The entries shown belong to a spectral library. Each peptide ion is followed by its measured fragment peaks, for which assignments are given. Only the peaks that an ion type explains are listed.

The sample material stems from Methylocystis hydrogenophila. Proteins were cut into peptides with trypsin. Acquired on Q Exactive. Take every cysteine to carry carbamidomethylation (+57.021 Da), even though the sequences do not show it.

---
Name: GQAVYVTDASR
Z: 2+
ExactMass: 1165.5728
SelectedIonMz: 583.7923
mz: [84.045,101.071,136.076,143.118,158.092,169.061,171.113,175.119,186.087,235.144,240.098,257.124,263.138,328.198,333.188,334.177,339.167,356.192,448.215,549.263,648.331,811.394,910.462,981.500]
ab: [4,3,12,9,4,25,4,8,80,6,8,80,4,9,18,4,4,8,8,29,39,100,35,41]
ion: ["imm Q-NH3","imm Q","imm Y","int. AV-CO","a2","b2-NH3","int. AV","y1","b2","int. VY-CO","b3-NH3","b3","int. VY","a4","y3","int. AVY","b4-NH3","b4","y4","y5","y6","y7","y8","y9"]
ID confidence: very high, 99%